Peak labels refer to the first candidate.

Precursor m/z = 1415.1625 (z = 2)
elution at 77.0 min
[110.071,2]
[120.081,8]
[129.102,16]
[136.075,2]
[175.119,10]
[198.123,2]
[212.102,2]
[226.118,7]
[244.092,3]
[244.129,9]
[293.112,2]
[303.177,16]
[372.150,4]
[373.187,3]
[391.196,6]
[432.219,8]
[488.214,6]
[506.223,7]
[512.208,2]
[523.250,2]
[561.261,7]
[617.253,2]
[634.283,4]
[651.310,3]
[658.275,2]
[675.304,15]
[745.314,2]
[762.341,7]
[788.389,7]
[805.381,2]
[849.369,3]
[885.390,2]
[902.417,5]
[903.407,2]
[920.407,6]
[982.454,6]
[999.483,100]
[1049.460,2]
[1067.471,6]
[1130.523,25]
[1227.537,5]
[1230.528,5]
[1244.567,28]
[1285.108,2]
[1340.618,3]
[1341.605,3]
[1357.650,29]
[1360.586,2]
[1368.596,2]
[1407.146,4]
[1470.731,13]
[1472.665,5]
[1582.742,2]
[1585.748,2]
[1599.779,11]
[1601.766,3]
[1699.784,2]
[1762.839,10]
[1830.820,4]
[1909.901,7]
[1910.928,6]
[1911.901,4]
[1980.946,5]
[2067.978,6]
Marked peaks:
- 175.119: y1
- 303.177: y2
- 432.219: y3
- 561.261: y4
- 675.304: y5
- 788.389: y6
- 999.483: y8
- 1130.523: y9
- 1244.567: y10
- 1357.650: y11
- 1470.731: y12
- 1599.779: y13
- 1762.839: y14
- 1909.901: y15
- 1980.946: y16
- 2067.978: y17
- 391.196: b3
- 506.223: b4
- 634.283: b5
- 762.341: b6
- 849.369: b7
- 920.407: b8
- 1067.471: b9
- 1230.528: b10
- 1472.665: b12
- 1585.748: b13
- 1699.784: b14
- 1830.820: b15
- 658.275: y5-NH3
- 982.454: y8-NH3
- 1227.537: y10-NH3
- 1340.618: y11-NH3
- 1582.742: y13-NH3
- 373.187: b3-H2O
- 488.214: b4-H2O
- 617.253: b5-NH3
- 745.314: b6-NH3
- 1049.460: b9-H2O
- 212.102: internal PN
- 244.092: internal DQ
- 244.129: internal N[Deamidated]K
- 293.112: internal YE
- 372.150: internal DQQ
- 120.081: imm. F
- 136.075: imm. Y
Proposed sequence: FN[Deamidated]KDQQSAFYEILNMPNLNEEQR
P(correct): 95%
PTMs: deamidation on N2; Elemental formula: C123H185N33O42S; Intensity explained: 85%; Bonds covered: 19 of 22; Source protein: Immunoglobulin G-binding protein A (spa, P38507); Location: 100-122; Species: Staphylococcus aureus; Observed mass: 2828.310 Da; Order not shown by the fragments: F1-K3, P16-N17

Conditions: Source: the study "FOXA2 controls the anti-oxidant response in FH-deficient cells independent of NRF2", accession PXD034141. Organism(s): Mus musculus. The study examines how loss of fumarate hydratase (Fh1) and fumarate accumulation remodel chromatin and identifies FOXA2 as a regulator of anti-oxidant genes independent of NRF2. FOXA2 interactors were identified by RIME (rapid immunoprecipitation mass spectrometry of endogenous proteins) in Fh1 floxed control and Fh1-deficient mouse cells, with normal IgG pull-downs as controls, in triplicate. Conditions of this sample: strain: Fh1fl/fl cell line; material: cells; genotype: wild type (Fh1 floxed); time: 48 hours culture; extract: RIME immunoprecipitation, on-bead tryptic digest. Protease: trypsin. Peptides were fragmented with HCD and the spectra were recorded on Q Exactive HF.